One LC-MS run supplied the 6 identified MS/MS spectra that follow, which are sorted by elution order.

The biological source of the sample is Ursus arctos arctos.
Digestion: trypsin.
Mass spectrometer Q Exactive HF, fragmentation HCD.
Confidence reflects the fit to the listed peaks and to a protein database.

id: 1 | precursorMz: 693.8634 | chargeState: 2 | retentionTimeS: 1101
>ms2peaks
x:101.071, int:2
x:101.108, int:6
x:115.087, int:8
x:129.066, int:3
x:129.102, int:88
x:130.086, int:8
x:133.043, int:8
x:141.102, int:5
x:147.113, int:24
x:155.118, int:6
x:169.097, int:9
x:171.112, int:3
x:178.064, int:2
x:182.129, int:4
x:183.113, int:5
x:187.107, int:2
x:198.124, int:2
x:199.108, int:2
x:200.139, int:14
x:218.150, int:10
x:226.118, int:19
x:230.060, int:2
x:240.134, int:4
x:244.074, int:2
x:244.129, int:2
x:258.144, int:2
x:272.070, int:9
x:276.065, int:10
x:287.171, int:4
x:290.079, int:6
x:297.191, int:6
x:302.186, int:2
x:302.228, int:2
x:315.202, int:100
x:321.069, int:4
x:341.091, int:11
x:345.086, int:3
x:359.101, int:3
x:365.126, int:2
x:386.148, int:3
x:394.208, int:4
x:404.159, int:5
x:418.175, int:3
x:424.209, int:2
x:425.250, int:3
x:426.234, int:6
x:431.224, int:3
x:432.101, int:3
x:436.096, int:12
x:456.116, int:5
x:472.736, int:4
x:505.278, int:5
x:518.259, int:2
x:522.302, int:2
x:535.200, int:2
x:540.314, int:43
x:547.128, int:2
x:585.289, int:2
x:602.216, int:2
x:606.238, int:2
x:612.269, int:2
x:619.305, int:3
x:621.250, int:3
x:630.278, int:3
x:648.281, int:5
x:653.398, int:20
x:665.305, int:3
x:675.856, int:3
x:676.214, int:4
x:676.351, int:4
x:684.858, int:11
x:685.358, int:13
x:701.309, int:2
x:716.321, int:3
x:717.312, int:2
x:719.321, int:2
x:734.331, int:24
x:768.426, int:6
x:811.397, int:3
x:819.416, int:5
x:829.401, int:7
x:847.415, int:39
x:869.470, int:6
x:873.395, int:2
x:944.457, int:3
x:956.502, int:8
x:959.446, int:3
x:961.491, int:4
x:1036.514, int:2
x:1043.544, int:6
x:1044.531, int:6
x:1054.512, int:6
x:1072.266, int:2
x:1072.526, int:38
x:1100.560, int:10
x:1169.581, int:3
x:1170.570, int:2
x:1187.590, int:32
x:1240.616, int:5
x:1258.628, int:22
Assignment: KASGSSTDLPQPAK
Certainty: 99%
Calculated monoisotopic mass: 1385.7151 Da; Matched intensity: 77%; Cleavages seen: 13 of 13; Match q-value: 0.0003
Annotation: 101.07 (immonium Q) | 101.11 (a(1)) | 129.10 (y(1)-H2O) | 130.09 (y(1)-NH3) | 141.10 (int(PA-CO)) | 147.11 (y(1)) | 169.10 (int(PA)) | 182.13 (b(2)-H2O) | 183.11 (b(2)-NH3) | 198.12 (int(PQ-CO)) | 200.14 (b(2)) | 218.15 (y(2)) | 226.12 (int(PQ)) | 287.17 (b(3)) | 297.19 (y(3)-H2O) | 315.20 (y(3)) | 394.21 (int(PQPA)) | 424.21 (b(9)++) | 425.25 (y(4)-H2O) | 426.23 (y(4)-NH3) | 431.22 (b(5)) | 472.74 (b(10)++) | 518.26 (b(6)) | 540.31 (y(5)) | 585.29 (b(12)++) | 619.31 (b(7)) | 653.40 (y(6)) | 684.86 (parent-H2O++) | 685.36 (parent-NH3++) | 716.32 (b(8)-H2O) | 734.33 (b(8)) | 768.43 (y(7)) | 819.42 (a(9)) | 829.40 (b(9)-H2O) | 847.42 (b(9)) | 869.47 (y(8)) | 956.50 (y(9)) | 1043.54 (y(10)) | 1044.53 (a(11)) | 1054.51 (b(11)-H2O) | 1072.53 (b(11)) | 1100.56 (y(11)) | 1169.58 (b(12)) | 1170.57 (y(12)-NH3) | 1187.59 (y(12)) | 1240.62 (b(13)) | 1258.63 (y(13))

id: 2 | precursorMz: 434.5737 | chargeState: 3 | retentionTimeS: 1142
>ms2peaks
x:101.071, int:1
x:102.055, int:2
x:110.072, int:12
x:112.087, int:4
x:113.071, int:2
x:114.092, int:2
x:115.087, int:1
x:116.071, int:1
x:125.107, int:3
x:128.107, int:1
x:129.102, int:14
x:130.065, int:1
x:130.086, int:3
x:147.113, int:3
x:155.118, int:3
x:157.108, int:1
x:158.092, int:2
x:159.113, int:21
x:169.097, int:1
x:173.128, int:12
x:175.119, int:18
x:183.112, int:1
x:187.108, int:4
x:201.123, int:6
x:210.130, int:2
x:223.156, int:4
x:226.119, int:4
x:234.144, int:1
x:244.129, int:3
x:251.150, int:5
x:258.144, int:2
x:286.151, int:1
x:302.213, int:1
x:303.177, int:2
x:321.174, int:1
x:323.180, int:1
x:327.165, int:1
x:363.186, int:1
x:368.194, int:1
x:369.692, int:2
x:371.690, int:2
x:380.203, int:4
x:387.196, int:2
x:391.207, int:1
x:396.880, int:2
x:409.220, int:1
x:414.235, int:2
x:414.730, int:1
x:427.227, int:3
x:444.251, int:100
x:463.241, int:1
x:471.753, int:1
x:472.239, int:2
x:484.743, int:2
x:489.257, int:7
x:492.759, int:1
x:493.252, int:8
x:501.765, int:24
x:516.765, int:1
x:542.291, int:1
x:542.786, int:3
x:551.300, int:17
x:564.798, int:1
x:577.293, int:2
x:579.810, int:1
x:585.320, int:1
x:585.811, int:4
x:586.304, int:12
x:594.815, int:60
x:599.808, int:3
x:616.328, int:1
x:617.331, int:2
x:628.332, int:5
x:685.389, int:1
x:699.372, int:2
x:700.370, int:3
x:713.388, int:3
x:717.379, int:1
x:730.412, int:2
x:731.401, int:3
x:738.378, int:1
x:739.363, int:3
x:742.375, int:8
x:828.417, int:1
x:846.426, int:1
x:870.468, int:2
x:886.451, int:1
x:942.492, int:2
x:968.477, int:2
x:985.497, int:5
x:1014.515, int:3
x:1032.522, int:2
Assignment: LSVDKNRWQR
Certainty: 99%
Calculated monoisotopic mass: 1300.7000 Da; Matched intensity: 72%; Cleavages seen: 9 of 9; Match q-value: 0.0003
Annotation: 101.07 (immonium Q) | 112.09 (immonium R-NH3) | 157.11 (y(1)-H2O) | 158.09 (y(1)-NH3) | 159.11 (int(SV-CO)) | 169.10 (int(SV-H2O)) | 173.13 (a(2)) | 175.12 (y(1)) | 183.11 (b(2)-H2O) | 187.11 (int(SV)) | 201.12 (b(2)) | 244.13 (int(DK)) | 286.15 (y(2)-NH3) | 303.18 (y(2)) | 323.18 (y(4)++) | 371.69 (y(5)-NH3++) | 380.20 (y(5)++) | 396.88 (y(9)+++) | 444.25 (y(6)++) | 489.26 (y(3)) | 492.76 (y(7)-H2O++) | 493.25 (y(7)-NH3++) | 501.77 (y(7)++) | 542.29 (y(8)-H2O++) | 542.79 (y(8)-NH3++) | 551.30 (y(8)++) | 585.81 (y(9)-H2O++) | 586.30 (y(9)-NH3++) | 594.82 (y(9)++) | 628.33 (y(4)-NH3) | 742.38 (y(5)-NH3) | 870.47 (y(6)-NH3) | 985.50 (y(7)-NH3)

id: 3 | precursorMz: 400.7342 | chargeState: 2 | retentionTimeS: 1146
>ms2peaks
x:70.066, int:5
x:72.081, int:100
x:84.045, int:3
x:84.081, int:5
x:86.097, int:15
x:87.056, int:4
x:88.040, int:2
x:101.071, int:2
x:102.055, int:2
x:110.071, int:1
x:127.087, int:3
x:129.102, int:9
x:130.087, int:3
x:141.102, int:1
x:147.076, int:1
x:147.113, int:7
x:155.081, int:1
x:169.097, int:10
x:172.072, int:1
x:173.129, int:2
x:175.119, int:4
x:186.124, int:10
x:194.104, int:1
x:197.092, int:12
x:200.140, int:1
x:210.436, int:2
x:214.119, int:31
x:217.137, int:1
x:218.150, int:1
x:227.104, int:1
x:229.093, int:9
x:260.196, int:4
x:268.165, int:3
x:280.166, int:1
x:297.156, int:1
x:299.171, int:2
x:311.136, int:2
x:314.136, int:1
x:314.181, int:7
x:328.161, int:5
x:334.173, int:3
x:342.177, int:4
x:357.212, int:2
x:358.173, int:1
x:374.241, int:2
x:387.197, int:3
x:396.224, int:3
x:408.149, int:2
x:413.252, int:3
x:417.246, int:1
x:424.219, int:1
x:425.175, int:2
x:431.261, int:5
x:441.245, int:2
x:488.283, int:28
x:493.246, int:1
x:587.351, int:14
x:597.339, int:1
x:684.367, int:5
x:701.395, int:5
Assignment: VNVGGNIK
Certainty: 99%
Calculated monoisotopic mass: 799.4552 Da; Matched intensity: 78%; Cleavages seen: 7 of 7; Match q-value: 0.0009
Annotation: 72.08 (immonium V) | 84.08 (immonium K-NH3) | 86.10 (immonium L/I) | 87.06 (immonium N) | 129.10 (y(1)-H2O) | 130.09 (y(1)-NH3) | 147.11 (y(1)) | 172.07 (int(GN)) | 186.12 (a(2)) | 197.09 (b(2)-NH3) | 214.12 (b(2)) | 229.09 (int(GGN)) | 260.20 (y(2)) | 328.16 (int(NVGG)) | 342.18 (int(GGNI)) | 357.21 (y(3)-NH3) | 374.24 (y(3)) | 413.25 (y(4)-H2O) | 431.26 (y(4)) | 488.28 (y(5)) | 587.35 (y(6)) | 684.37 (y(7)-NH3) | 701.40 (y(7))

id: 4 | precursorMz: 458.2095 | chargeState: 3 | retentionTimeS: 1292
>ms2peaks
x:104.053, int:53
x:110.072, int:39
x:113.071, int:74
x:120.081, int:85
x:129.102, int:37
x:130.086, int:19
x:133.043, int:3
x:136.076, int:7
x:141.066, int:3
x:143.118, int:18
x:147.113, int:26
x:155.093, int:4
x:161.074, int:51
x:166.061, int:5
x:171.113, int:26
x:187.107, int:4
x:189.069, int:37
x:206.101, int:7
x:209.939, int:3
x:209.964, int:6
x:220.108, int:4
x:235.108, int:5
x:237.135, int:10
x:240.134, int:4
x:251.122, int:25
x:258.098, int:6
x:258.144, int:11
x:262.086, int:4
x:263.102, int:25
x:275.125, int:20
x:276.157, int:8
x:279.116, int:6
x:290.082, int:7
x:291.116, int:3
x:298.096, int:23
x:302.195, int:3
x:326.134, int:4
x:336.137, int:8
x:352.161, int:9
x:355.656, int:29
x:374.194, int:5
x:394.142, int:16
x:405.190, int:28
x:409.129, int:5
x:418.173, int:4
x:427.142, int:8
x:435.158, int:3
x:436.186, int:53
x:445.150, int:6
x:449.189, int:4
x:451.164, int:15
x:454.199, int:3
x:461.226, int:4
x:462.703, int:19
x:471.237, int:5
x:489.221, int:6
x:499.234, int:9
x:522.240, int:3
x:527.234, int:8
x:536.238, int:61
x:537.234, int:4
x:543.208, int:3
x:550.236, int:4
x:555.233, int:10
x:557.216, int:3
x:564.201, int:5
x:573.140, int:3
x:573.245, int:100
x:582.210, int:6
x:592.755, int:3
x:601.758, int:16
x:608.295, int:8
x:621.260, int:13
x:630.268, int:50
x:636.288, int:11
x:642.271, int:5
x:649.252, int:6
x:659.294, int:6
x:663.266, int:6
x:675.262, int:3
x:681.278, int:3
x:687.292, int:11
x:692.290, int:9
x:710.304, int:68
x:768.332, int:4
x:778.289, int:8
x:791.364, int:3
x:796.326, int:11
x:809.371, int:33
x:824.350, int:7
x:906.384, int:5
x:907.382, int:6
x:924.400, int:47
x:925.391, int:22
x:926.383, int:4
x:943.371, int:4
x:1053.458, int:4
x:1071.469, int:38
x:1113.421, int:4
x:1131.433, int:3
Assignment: LGMFDVHHC[+57.0215]EK
Certainty: 99%
Calculated monoisotopic mass: 1371.6064 Da; Matched intensity: 80%; Cleavages seen: 10 of 10; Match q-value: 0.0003
Annotation: 104.05 (immonium M) | 110.07 (immonium H) | 120.08 (immonium F) | 129.10 (y(1)-H2O) | 130.09 (y(1)-NH3) | 133.04 (immonium C(cam)) | 143.12 (a(2)) | 147.11 (y(1)) | 161.07 (int(GM-CO)) | 171.11 (b(2)) | 189.07 (int(GM)) | 235.11 (int(FD-CO)) | 237.14 (int(VH)) | 251.12 (int(MF-CO)) | 258.14 (y(2)-H2O) | 262.09 (int(C[+57.0215]E-CO)) | 263.10 (int(FD)) | 275.13 (int(HH)) | 276.16 (y(2)) | 279.12 (int(MF)) | 290.08 (int(C[+57.0215]E)) | 298.10 (int(HC[+57.0215])) | 336.14 (int(GMF)) | 352.16 (int(DVH)) | 355.66 (y(5)++) | 374.19 (int(VHH)) | 394.14 (int(MFD)) | 405.19 (y(6)++) | 409.13 (int(HC[+57.0215]E-H2O)) | 418.17 (y(3)-H2O) | 427.14 (int(HC[+57.0215]E)) | 435.16 (int(HHC[+57.0215])) | 436.19 (y(3)) | 451.16 (int(GMFD)) | 462.70 (y(7)++) | 489.22 (int(DVHH)) | 499.23 (int(FDVH)) | 527.23 (y(8)-H2O++) | 536.24 (y(8)++) | 555.23 (y(4)-H2O) | 564.20 (int(HHC[+57.0215]E)) | 573.25 (y(4)) | 592.76 (y(9)-H2O++) | 601.76 (y(9)++) | 621.26 (y(10)-H2O++) | 630.27 (y(10)++) | 692.29 (y(5)-H2O) | 710.30 (y(5)) | 791.36 (y(6)-H2O) | 809.37 (y(6)) | 906.38 (y(7)-H2O) | 907.38 (y(7)-H2O iso1) | 924.40 (y(7)) | 1053.46 (y(8)-H2O) | 1071.47 (y(8))

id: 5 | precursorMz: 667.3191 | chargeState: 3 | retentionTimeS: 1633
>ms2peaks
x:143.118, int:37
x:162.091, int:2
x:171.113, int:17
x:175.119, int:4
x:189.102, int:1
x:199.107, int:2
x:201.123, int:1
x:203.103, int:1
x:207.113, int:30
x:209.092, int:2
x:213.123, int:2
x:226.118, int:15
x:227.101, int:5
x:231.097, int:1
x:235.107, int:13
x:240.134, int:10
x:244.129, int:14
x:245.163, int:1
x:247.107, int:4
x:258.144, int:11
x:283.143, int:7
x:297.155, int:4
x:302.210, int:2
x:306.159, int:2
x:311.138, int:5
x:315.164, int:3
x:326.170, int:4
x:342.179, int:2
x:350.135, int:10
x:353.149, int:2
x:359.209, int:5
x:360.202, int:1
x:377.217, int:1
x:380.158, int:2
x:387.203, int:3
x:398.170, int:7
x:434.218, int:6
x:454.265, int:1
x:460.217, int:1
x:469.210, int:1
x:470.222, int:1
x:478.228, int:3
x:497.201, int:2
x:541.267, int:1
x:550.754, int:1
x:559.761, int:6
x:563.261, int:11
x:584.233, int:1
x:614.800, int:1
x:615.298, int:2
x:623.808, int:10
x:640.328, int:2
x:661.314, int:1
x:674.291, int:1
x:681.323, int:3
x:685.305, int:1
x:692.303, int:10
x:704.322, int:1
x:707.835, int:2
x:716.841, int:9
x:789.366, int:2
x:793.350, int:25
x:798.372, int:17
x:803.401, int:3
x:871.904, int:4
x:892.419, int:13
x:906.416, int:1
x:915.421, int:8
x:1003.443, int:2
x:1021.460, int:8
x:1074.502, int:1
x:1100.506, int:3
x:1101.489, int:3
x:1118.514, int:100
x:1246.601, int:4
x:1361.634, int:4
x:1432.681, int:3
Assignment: GLSFYADKPEVTEEQMR
Certainty: 99%
Calculated monoisotopic mass: 1998.9357 Da; Matched intensity: 90%; Cleavages seen: 15 of 16; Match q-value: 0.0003
Annotation: 143.12 (a(2)) | 171.11 (b(2)) | 175.12 (y(1)) | 199.11 (int(PE-CO)) | 201.12 (int(LS)) | 203.10 (int(TE-CO)) | 207.11 (int(SF-CO)) | 209.09 (int(PE-H2O)) | 227.10 (int(PE)) | 231.10 (int(TE)) | 235.11 (int(SF)) | 240.13 (b(3)-H2O) | 244.13 (int(DK)) | 258.14 (b(3)) | 283.14 (int(FY-CO)) | 306.16 (y(2)) | 311.14 (int(FY)) | 315.16 (int(ADK)) | 326.17 (int(PEV)) | 350.14 (int(YAD)) | 380.16 (int(SFY-H2O)) | 387.20 (b(4)-H2O) | 398.17 (int(SFY)) | 434.22 (y(3)) | 454.27 (int(KPEV)) | 469.21 (int(SFYA)) | 470.22 (int(DKPE)) | 478.23 (int(YADK)) | 497.20 (int(FYAD)) | 550.75 (y(9)-H2O++) | 559.76 (y(9)++) | 563.26 (y(4)) | 614.80 (y(10)-H2O++) | 615.30 (y(10)-NH3++) | 623.81 (y(10)++) | 661.31 (parent-H2O+++) | 674.29 (y(5)-H2O) | 681.32 (y(11)++) | 685.31 (int(PEVTEE)) | 692.30 (y(5)) | 707.84 (y(12)-H2O++) | 716.84 (y(12)++) | 789.37 (y(13)-H2O++) | 793.35 (y(6)) | 798.37 (y(13)++) | 871.90 (y(14)++) | 892.42 (y(7)) | 906.42 (y(15)-H2O++) | 915.42 (y(15)++) | 1003.44 (y(8)-H2O) | 1021.46 (y(8)) | 1100.51 (y(9)-H2O) | 1101.49 (y(9)-NH3) | 1118.51 (y(9)) | 1246.60 (y(10)) | 1361.63 (y(11)) | 1432.68 (y(12))

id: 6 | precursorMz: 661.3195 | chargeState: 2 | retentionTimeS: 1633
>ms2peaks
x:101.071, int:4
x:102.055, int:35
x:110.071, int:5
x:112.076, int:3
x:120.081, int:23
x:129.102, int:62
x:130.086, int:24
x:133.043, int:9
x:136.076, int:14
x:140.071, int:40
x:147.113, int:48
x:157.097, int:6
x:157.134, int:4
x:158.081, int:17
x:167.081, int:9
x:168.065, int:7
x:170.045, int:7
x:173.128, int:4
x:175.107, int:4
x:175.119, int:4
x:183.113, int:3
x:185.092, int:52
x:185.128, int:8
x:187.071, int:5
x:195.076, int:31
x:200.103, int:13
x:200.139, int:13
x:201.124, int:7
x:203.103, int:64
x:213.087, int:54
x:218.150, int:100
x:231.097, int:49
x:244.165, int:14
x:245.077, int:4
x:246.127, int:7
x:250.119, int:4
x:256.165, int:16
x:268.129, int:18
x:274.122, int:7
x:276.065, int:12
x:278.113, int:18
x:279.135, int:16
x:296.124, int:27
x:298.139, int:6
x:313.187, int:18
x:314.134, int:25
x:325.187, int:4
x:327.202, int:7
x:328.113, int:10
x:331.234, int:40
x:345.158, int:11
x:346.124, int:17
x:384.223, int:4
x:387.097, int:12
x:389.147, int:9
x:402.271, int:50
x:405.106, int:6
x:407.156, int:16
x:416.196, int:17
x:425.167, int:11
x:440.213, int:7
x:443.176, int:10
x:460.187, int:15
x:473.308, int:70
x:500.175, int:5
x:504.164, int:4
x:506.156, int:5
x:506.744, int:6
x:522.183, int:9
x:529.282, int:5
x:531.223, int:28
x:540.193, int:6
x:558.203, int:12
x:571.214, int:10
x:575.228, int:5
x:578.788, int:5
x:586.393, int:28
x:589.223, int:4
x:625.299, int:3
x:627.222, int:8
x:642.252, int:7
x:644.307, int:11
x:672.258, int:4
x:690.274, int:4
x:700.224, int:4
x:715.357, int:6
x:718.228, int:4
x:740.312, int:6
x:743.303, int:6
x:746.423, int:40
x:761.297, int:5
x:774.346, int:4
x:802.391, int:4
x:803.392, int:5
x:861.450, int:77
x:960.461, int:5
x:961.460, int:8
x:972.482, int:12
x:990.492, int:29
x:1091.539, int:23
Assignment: ETTEDC[+57.0215]IAAIAK
Certainty: 99%
Calculated monoisotopic mass: 1320.6231 Da; Matched intensity: 64%; Cleavages seen: 10 of 11; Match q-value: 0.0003
Annotation: 102.06 (a(1)) | 129.10 (y(1)-H2O) | 130.09 (y(1)-NH3) | 133.04 (immonium C(cam)) | 147.11 (y(1)) | 157.13 (int(IA-CO)) | 185.13 (int(IA)) | 200.14 (y(2)-H2O) | 201.12 (y(2)-NH3) | 203.10 (a(2)) | 213.09 (b(2)-H2O) | 218.15 (y(2)) | 231.10 (b(2)) | 245.08 (int(ED)) | 246.13 (int(C[+57.0215]I-CO)) | 256.17 (int(IAA)) | 274.12 (int(C[+57.0215]I)) | 276.07 (int(DC[+57.0215])) | 314.13 (b(3)-H2O) | 327.20 (int(AAIA)) | 328.11 (int(TED-H2O)) | 331.23 (y(3)) | 345.16 (int(C[+57.0215]IA)) | 346.12 (int(TED)) | 387.10 (int(EDC[+57.0215]-H2O)) | 389.15 (int(DC[+57.0215]I)) | 402.27 (y(4)) | 405.11 (int(EDC[+57.0215])) | 416.20 (int(C[+57.0215]IAA)) | 443.18 (b(4)-H2O) | 460.19 (int(DC[+57.0215]IA)) | 473.31 (y(5)) | 506.16 (int(TEDC[+57.0215])) | 558.20 (b(5)-H2O) | 586.39 (y(6)) | 718.23 (b(6)-H2O) | 746.42 (y(7)) | 861.45 (y(8)) | 972.48 (y(9)-H2O) | 990.49 (y(9)) | 1091.54 (y(10))